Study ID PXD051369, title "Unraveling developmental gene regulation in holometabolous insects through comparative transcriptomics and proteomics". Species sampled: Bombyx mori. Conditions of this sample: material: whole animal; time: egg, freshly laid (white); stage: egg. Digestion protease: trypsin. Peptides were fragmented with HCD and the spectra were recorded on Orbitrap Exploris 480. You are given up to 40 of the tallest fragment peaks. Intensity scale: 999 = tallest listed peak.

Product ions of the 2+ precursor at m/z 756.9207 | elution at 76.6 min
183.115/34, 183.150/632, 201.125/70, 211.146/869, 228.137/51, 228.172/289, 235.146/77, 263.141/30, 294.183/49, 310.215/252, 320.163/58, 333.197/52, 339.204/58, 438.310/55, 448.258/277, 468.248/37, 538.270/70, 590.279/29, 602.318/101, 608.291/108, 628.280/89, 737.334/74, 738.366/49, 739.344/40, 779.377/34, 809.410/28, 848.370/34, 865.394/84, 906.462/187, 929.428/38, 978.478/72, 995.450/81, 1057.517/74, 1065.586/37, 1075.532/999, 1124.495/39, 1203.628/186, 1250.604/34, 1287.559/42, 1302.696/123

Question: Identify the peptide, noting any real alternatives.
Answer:
#1 PIVKPLQEC(cam)PGFK (confidence 0.99)

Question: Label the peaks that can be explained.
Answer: y2 = 294.183, y4 = 448.258, y5 = 608.291, y6 = 737.334, y7 = 865.394, y8 = 978.478, y9 = 1075.532, y9++ = 538.270, y10 = 1203.628, y10++ = 602.318, y11 = 1302.696, b2 = 211.146, b3 = 310.215, b4 = 438.310, b9 = 1065.586, y3-H2O = 333.197, y7-NH3 = 848.370, y9-H2O = 1057.517, a2 = 183.150, internal VK = 228.172, internal PLQ = 339.204, internal PLQE = 468.248, internal PLQEC(cam) = 628.280